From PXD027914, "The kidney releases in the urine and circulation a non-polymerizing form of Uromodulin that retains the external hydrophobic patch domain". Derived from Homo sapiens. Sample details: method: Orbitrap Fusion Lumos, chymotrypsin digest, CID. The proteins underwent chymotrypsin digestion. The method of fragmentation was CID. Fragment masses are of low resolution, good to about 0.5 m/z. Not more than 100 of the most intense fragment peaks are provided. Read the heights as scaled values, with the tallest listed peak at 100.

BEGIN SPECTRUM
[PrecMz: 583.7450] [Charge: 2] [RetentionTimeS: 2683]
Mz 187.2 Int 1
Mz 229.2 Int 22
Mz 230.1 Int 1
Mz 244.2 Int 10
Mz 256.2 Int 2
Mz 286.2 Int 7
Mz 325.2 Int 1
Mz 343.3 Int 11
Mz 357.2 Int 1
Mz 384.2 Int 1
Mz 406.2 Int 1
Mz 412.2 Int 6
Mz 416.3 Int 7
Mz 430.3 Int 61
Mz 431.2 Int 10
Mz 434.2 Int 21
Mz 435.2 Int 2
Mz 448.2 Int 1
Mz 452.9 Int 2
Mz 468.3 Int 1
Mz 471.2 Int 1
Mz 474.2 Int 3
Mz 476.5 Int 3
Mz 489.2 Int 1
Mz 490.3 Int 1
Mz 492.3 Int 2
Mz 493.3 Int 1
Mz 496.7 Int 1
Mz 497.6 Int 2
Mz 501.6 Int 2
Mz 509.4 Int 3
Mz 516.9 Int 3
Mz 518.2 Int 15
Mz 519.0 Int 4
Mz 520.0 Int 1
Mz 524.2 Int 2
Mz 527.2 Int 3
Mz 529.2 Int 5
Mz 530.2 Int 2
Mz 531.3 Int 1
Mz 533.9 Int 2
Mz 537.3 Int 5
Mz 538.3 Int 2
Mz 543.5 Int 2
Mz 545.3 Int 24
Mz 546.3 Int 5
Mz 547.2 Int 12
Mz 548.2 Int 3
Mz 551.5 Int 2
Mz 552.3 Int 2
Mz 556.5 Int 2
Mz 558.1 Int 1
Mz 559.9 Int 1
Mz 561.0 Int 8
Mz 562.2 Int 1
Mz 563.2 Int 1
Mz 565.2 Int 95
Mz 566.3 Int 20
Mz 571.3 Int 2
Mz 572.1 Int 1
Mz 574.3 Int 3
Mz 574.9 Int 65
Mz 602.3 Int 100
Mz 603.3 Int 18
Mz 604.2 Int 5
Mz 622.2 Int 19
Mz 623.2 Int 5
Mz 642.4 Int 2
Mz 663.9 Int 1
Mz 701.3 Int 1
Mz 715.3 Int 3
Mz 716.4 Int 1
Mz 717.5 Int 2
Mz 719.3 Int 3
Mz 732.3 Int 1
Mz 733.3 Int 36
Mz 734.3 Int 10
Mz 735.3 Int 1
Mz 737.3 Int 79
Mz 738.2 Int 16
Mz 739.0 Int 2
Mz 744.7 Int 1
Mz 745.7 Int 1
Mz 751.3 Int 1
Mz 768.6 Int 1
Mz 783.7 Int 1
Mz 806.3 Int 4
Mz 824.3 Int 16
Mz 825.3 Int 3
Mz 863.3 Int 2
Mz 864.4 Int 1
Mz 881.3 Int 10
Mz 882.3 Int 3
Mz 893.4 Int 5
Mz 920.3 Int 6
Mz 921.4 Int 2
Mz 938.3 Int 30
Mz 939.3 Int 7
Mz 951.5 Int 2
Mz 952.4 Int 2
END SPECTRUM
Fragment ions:
229.2,y2 +PL
286.2,y3 +G
343.3,y4 +G
430.3,y5 +S
545.3,y6 +D
602.3,y7 +G
733.3,y8 +M
893.4,y9 +C[Carbamidomethyl]
434.2,b4
565.2,b5 +M
622.2,b6 +G
737.3,b7 +D
824.3,b8 +S
881.3,b9 +G
938.3,b10 +G
412.2,y5-H2O
527.2,y6-H2O
715.3,y8-H2O
416.3,b4-H2O
547.2,b5-H2O
719.3,b7-H2O
806.3,b8-H2O
920.3,b10-H2O
537.3,a5
574.9,parent-H2O++
431.2,y5 isotope
435.2,b4 isotope
546.3,y6 isotope
566.3,b5 isotope
603.3,y7 isotope
623.2,b6 isotope
716.4,y8-H2O isotope
734.3,y8 isotope
738.2,b7 isotope
825.3,b8 isotope
882.3,b9 isotope
921.4,b10-H2O isotope
939.3,b10 isotope
Shortlist:
- VSSC[Carbamidomethyl]MGDSGGPL (prob. 99%)
PTMs: carbamidomethylation on C4
Chemical formula: C45H75N13O19S2
Error: +0.9 ppm
Explained intensity: 84%
Backbone bonds with an ion: 8 of 11
Neutral mass: 1165.475 Da
Residues the ladder does not order: V1-S3, P11-L12